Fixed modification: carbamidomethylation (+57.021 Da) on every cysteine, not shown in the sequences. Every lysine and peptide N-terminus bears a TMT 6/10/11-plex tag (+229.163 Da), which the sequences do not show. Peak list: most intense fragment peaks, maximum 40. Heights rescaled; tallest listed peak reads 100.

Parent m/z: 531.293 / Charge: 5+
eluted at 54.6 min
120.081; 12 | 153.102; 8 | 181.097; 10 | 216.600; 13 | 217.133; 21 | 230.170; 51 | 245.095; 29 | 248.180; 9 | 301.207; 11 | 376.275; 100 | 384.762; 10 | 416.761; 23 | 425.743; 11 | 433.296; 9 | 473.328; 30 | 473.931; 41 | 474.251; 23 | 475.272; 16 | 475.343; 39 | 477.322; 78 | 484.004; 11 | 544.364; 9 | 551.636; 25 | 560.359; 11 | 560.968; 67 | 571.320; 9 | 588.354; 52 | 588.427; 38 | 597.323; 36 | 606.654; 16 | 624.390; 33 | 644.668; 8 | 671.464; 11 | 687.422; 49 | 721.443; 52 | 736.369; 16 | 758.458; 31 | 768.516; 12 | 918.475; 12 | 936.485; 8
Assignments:
* 376.275 = y1
* 477.322 = y2
* 560.968 = b10+++
* 721.443 = y4
* 588.354 = b3
* 230.170 = whole tag
* 473.931 = b8+++
* 624.390 = y3
* 474.251 = b6++
* 606.654 = b11+++
* 120.081 = immonium F
* 301.207 = b1
* 571.320 = b3-NH3
* 644.668 = b12+++
Matches:
* AMRPFN(deam)KDFNHNPFTK - 80%
* AMRPFNKDFN(deam)HNPFTK - 10%
* AMRPFNKDFNHN(deam)PFTK - 5%
The site of the modification is ambiguous.
Neutral mass: 2651.429 Da

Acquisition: The specimen is from Haliotis discus hannai. Recorded for this sample: run type: fraction series; material: cerebral ganglion; time of day: 00:00 (group D) and 12:00 (group L) mixed in TMT set. The enzyme used for digestion was trypsin. Peptides were fragmented with HCD and the spectra were recorded on LTQ FT.